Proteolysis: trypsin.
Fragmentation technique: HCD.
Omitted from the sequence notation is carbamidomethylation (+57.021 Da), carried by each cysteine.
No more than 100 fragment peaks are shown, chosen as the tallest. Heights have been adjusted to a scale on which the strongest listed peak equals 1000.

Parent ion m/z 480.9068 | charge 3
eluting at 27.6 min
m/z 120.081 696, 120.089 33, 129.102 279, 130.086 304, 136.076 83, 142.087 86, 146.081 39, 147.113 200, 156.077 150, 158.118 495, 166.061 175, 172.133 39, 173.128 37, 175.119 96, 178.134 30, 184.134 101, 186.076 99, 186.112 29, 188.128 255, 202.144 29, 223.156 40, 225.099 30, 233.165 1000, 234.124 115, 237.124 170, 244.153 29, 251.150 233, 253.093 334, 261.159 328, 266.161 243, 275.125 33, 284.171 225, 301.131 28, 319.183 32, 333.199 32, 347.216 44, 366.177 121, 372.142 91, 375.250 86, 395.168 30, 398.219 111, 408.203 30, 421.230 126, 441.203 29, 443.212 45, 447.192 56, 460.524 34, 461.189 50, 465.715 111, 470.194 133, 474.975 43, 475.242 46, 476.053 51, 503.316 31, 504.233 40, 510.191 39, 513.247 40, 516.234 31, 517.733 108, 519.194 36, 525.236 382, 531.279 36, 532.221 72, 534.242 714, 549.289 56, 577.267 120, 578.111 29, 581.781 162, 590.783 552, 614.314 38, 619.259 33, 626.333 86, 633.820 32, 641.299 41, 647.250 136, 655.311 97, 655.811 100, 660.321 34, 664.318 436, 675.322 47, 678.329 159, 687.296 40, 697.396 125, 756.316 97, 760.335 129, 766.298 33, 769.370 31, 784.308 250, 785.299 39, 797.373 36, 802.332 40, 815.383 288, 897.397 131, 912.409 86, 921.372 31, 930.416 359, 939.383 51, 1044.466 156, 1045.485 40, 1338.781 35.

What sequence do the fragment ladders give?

The precursor ion at m/z 480.9068 carries charge 3+, so its neutral mass is 1439.699 Da.

y series read C-terminus first; origin at water plus a proton (19.018):
y1 147.113: +128.095 = K
y2 284.171: +137.058 = H
y3 421.230: +137.059 = H
y4 549.289: +128.059 = Q
y5 678.329: +129.040 = E
y6 815.383: +137.054 = H
y7 930.416: +115.033 = a gap consistent with D
From: last y ion; to: whole peptide (MH+); difference: 510.29 = a gap of unknown composition

b ladder, read from the N-terminal end, beginning with a proton (1.007):
b2 261.159: +260.152 = a gap (could be F + L/I, in either order)
b? 626.333: +365.174 = a gap of unknown composition

Across the two ladders, b 261.159 to the complement of y 930.416: 250.14 = a gap (could be H + L/I, in either order)

Putting the steps together: (260.152 Da)(250.14 Da)(115.033 Da)HEQHHK. This is not a full sequence.

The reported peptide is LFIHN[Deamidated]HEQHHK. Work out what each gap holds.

260.152: LF, 260.152 by calculation
250.14: IH, 250.143 by calculation
115.033: N[Deamidated], 115.027 by calculation
Peptide mass: 1439.706 Da (calculated).

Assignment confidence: secure, 99%
Fragment matches: F immonium = 120.08; y1-18 = 129.10; y1-17 = 130.09; y1 = 147.11; internal-IH-28 = 223.16; internal-HN[Deamidated]-28 = 225.10; a2 = 233.17; internal-IH = 251.15; internal-HN[Deamidated] = 253.09; b2 = 261.16; y2-18 = 266.16; internal-HH = 275.13; y2 = 284.17; internal-IHN[Deamidated] = 366.18; internal-HEQ = 395.17; internal-FIH = 398.22; y3 = 421.23; y10^3+ = 443.21; y7^2+ = 465.72; internal-N[Deamidated]HEQ = 510.19; internal-FIHN[Deamidated] = 513.25; internal-HN[Deamidated]HE = 519.19; y8-18^2+ = 525.24; y4-18 = 531.28; y8^2+ = 534.24; y4 = 549.29; y9-18^2+ = 581.78; y9^2+ = 590.78; b5 = 626.33; y10-18^2+ = 655.31; y10-18^2+ 13C = 655.81; y5-18 = 660.32; y10^2+ = 664.32; y5 = 678.33; y6-18 = 797.37; y6 = 815.38; y7-18 = 912.41; y7 = 930.42